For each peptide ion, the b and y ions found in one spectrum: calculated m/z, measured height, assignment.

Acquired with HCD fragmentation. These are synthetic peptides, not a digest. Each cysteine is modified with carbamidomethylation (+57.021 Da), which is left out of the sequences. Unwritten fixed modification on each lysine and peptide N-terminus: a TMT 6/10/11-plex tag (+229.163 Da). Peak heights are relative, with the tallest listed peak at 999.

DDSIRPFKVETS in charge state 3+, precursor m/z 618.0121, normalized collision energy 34
460.224 = 999 = b2
696.906 = 999 = y10++
345.197 = 749 = b1
408.724 = 749 = b5++
547.256 = 500 = b3
754.420 = 500 = y11++
1036.588 = 250 = y7

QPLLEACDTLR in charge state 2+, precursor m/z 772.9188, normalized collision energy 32
358.229 = 999 = b1
1187.609 = 889 = y10
389.251 = 360 = y3
175.119 = 190 = y1
735.345 = 160 = y6
810.492 = 140 = b5
1156.587 = 130 = b8
568.366 = 100 = b3
681.450 = 100 = b4
977.472 = 90 = y8
864.388 = 80 = y7
881.529 = 80 = b6
1090.556 = 40 = y9
1257.635 = 40 = b9
1370.719 = 40 = b10
288.203 = 30 = y2
455.282 = 30 = b2
504.278 = 30 = y4
594.308 = 30 = y10++
664.308 = 30 = y5
1041.560 = 20 = b7

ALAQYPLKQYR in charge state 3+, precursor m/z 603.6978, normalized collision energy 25
613.387 = 999 = b4
817.987 = 813 = b10++
175.119 = 693 = y1
517.321 = 639 = y6++
776.450 = 613 = b5
754.943 = 559 = y10++
698.401 = 519 = y9++
672.426 = 493 = b8++
301.207 = 426 = b1
736.456 = 373 = b9++
1033.636 = 373 = y6
485.328 = 333 = b3
414.291 = 266 = b2
598.853 = 200 = y7++
662.882 = 200 = y8++

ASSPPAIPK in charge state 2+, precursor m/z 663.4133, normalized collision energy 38
473.328 = 999 = y2
475.271 = 400 = b3
853.498 = 240 = b7
740.414 = 230 = b6
851.555 = 200 = y6
388.239 = 170 = b2
301.207 = 150 = b1
426.281 = 120 = y6++
754.502 = 90 = y5
376.276 = 70 = y1
586.413 = 60 = y3
657.450 = 30 = y4
938.587 = 30 = y7
1025.619 = 30 = y8
377.755 = 10 = y5++
572.324 = 10 = b4

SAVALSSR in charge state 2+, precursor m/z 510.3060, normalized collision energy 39
558.345 = 999 = b4
175.119 = 779 = y1
487.308 = 480 = b3
671.429 = 470 = b5
388.239 = 270 = b2
533.304 = 200 = y5
317.202 = 190 = b1
758.461 = 190 = b6
703.410 = 170 = y7
632.373 = 130 = y6
462.267 = 80 = y4
262.151 = 70 = y2
349.183 = 60 = y3

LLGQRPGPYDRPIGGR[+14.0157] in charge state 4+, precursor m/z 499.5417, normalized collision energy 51
343.254 = 999 = b1
513.314 = 919 = y5
303.178 = 490 = y3
189.135 = 460 = y1
456.338 = 430 = b2
476.301 = 360 = b7++
416.262 = 330 = y4
335.211 = 280 = y6++
641.418 = 160 = b4
599.820 = 150 = y11++
399.263 = 120 = b5++
522.783 = 90 = y9++
663.872 = 90 = b10++
551.294 = 70 = y10++
246.156 = 50 = y2
257.161 = 40 = y5++
447.790 = 30 = b6++
474.257 = 30 = y8++
669.415 = 30 = y6
392.725 = 20 = y7++